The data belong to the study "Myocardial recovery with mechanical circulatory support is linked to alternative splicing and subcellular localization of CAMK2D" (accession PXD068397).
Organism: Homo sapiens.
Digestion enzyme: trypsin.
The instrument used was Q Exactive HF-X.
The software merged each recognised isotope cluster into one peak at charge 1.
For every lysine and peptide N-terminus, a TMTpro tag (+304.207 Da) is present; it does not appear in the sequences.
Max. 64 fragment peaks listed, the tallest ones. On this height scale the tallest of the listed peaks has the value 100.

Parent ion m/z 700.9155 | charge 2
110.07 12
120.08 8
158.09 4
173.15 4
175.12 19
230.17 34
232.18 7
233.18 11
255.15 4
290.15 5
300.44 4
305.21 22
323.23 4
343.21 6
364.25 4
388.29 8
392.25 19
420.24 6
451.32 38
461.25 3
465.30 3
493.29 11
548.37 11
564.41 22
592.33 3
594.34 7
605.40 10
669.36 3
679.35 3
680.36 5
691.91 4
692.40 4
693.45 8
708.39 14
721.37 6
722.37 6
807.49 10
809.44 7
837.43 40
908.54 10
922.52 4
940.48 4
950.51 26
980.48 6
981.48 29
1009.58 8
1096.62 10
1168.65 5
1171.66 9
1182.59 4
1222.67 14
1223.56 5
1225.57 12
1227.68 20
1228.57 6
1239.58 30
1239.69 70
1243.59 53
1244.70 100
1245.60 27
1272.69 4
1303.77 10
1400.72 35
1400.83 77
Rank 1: STTNELK, very high
Calculated monoisotopic mass: 1399.8168 Da; Error: -0.2 ppm; Backbone bonds with an ion: 6 of 6; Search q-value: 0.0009; Protein: DNA repair protein RAD50 (RAD50, Q92878); Protein positions: 865-871; Residues the ladder does not order: none
Identified fragments: 1400.83: precursor, 837.43: b5, 451.32: y1, 950.51: b6, 305.21: cleaved tag, 564.41: y2, 392.25: b1, 708.39: b4, 493.29: b2, 807.49: y4, 908.54: y5, 1009.58: y6, 693.45: y3, 809.44: a5, 594.34: b3, 364.25: a1, 922.52: a6, 692.40: precursor-NH3(2+), 691.91: precursor-H2O(2+), 465.30: a2